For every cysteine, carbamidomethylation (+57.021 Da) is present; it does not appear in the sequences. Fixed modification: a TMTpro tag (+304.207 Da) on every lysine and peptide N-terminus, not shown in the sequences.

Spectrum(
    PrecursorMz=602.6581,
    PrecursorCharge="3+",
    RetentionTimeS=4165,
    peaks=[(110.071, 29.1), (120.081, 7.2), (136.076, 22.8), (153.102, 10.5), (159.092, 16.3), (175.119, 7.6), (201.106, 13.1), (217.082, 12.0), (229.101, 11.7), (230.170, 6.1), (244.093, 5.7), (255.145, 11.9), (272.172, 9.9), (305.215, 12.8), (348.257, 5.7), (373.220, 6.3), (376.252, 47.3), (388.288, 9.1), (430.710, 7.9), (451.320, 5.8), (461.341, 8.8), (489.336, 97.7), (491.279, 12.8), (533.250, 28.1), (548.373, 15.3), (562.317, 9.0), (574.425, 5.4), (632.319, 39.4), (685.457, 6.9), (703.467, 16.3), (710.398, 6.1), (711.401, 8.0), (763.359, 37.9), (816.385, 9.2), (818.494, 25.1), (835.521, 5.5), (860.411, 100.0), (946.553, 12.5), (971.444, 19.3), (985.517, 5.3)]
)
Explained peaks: y(1) at 175.119, y(2) at 272.172, y(3) at 373.220, y(4) at 533.250, y(5) at 632.319, y(6) at 763.359, y(7) at 860.411, y(7)^2 at 430.710, b(1) at 376.252, b(2) at 489.336, b(4) at 703.467, b(5) at 818.494, b(6) at 946.553, y(2)-NH3 at 255.145, y(8)-NH3 at 971.444, b(4)-H2O at 685.457, a(1) at 348.257, a(2) at 461.341, a(3) at 574.425, int PM-CO at 201.106, int TD at 217.082, int PM at 229.101, int DQ at 244.093, intact tag at 305.215
Likeliest peptide: AILTDQPMVCTPR (confident, 99%)
Mods: only the fixed ones; Chemical formula: C71[13C]7H133N19[15N]2O23S2; Theoretical neutral mass: 1804.9500 Da; Mass error: +1.4 ppm; Share of listed intensity explained: 76%; Backbone bonds with an ion: 11 of 12; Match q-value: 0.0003; Source protein: Retinol dehydrogenase 10 (Rdh10, Q8VCH7); Species: Mus musculus; Neutral mass: 1804.952 Da

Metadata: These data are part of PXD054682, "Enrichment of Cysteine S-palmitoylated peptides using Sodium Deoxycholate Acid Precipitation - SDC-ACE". The study covers Acyrthosiphon pisum and Mus musculus. Sample details: material: tissue membrane protein fraction (pooled TMT mix of six tissues); tmt channels: kidney, heart, brain, liver, brown adipose tissue, white adipose tissue (2 replicates each), tissue mixture; extract: SDC-ACE enriched de-palmitoylated peptides; method: TMTpro labelling, high pH RP fractionation, Orbitrap Exploris 480, HCD; fraction: high pH fraction 05. Digestion: trypsin. For these spectra the fragmentation method was HCD.